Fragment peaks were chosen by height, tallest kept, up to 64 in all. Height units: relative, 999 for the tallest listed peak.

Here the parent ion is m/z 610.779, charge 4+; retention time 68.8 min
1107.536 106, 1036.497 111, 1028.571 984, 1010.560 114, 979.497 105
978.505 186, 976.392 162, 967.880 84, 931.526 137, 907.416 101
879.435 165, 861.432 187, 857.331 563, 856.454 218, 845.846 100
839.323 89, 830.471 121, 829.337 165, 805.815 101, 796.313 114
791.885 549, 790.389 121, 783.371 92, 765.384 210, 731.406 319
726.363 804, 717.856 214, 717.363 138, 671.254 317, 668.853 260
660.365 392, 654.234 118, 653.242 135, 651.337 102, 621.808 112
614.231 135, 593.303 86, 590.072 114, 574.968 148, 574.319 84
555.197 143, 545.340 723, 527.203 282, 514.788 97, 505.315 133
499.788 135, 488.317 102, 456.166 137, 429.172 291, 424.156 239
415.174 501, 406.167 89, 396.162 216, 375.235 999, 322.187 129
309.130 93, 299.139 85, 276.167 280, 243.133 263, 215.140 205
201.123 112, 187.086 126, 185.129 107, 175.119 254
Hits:
- C(+47.98)GTHAPGWMDGNHPTVADGIVTR [80%]
Precursor neutral mass: 2439.087 Da
Explained peaks: 175.119 [y1]; 201.123 [int(TV)]; 276.167 [y2]; 309.130 [int(GNH)]; 375.235 [y3]; 424.156 [int(DGNH)]; 488.317 [y4]; 514.788 [y10 2+]; 545.340 [y5]; 574.319 [y11-H2O 2+]; 654.234 [b7-H2O]; 660.365 [y6]; 668.853 [y13 2+]; 717.363 [y14-H2O 2+]; 717.856 [y14-NH3 2+]; 726.363 [y14 2+]; 731.406 [y7]; 783.371 [y15-NH3 2+]; 791.885 [y15 2+]; 805.815 [b15 2+]; 830.471 [y8]; 931.526 [y9]; 967.880 [b19-H2O 2+]; 1010.560 [y10-H2O]; 1028.571 [y10]; 1107.536 [y21-H2O 2+]

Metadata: Source species: Nematostella vectensis. Enzyme used for proteolysis: trypsin. Recorded with HCD fragmentation (instrument: Q Exactive).